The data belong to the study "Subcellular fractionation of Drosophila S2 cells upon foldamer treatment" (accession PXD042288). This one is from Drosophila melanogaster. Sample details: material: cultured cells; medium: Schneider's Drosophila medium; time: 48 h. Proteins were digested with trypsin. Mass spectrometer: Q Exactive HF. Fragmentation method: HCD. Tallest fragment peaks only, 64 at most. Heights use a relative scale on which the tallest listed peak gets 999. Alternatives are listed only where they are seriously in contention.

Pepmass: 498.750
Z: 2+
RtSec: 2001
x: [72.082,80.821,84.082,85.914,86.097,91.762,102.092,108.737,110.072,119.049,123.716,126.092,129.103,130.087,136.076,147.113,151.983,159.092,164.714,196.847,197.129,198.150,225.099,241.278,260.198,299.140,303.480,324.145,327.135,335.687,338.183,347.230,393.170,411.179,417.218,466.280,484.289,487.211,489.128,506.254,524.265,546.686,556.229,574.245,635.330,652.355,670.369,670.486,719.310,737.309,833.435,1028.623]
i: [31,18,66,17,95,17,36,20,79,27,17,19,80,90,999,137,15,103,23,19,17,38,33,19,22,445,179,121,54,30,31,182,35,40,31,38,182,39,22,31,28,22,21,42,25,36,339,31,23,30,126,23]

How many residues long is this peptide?
Residue count: 7.

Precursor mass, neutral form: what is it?
A neutral mass of 995.485 Da follows from (m/z − 1.00728) × 2.

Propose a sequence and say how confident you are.
YYWHSIK
ID confidence: confident, 99%

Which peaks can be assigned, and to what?
- K-NH3 immonium, 84.082
- L/I immonium, 86.097
- H immonium, 110.072
- y1-H2O, 129.103
- y1-NH3, 130.087
- Y immonium, 136.076
- y1, 147.113
- W immonium, 159.092
- int(HS), 225.099
- y2, 260.198
- a2, 299.140
- int(WH), 324.145
- b2, 327.135
- y5²⁺, 335.687
- int(HSI), 338.183
- y3, 347.230
- int(WHS-H2O), 393.170
- int(WHS), 411.179
- y6²⁺, 417.218
- y4-H2O, 466.280
- y4, 484.289
- int(YWH), 487.211
- int(WHSI), 524.265
- int(YWHS), 574.245
- y5-H2O, 652.355
- y5, 670.369
- b5, 737.309
- y6, 833.435

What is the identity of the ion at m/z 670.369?
The peak at m/z 670.369 belongs to y5, i.e. the last 5 residues (WHSIK), charge 1+.

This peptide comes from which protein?
LD43819p (Dmel\CG1416, Q9V9Q4), residues 335 to 341; it is shared, with other genes numbering 1.

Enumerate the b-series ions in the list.
b2 and b5.